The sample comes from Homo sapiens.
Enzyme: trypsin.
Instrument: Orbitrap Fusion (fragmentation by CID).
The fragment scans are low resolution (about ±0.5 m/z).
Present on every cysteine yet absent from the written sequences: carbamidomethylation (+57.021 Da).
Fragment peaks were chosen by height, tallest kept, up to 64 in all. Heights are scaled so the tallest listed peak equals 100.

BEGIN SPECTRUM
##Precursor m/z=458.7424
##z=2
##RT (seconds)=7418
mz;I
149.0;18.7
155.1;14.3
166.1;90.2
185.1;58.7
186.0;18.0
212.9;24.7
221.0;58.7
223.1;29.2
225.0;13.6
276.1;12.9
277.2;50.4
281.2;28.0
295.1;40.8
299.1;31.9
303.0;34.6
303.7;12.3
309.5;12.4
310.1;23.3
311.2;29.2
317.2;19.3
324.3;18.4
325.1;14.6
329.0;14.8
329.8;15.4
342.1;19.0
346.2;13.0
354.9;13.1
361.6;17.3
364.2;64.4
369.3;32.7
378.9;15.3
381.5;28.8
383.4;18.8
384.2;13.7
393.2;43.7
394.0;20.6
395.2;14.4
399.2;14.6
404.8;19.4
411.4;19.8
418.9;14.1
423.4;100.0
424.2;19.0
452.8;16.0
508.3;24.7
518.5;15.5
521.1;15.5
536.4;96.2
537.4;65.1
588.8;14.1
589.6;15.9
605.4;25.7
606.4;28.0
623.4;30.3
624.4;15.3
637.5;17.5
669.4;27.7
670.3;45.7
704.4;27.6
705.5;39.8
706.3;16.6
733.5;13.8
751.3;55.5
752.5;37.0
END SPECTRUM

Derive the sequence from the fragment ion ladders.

The neutral mass of the precursor (m/z 458.7424, 2+) is 915.470 Da.

Starting from a proton (1.007), the b series reads from the N-terminus:
b 310.1: +309.1 = a gap, not read here
b 423.4: +113.3 = L/I
b 536.4: +113.0 = L/I
b 623.4: +87.0 = S
b 751.3: +127.9 = K/Q
Subtracting water and the last b ion from MH+: 147.2 = F

From these steps alone: [309.1 Da]LLS(K/Q)F. L is written for L/I.

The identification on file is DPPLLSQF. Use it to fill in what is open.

309.1: DPP, 309.132 by calculation
The peptide's calculated mass is 915.470 Da.

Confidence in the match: secure, 98%
Identified fragments: 166.1 -> y1, 704.4 -> y6, 310.1 -> b3, 423.4 -> b4, 536.4 -> b5, 623.4 -> b6, 751.3 -> b7, 605.4 -> b6-H2O, 733.5 -> b7-H2O, 185.1 -> a2, 624.4 -> b6 13C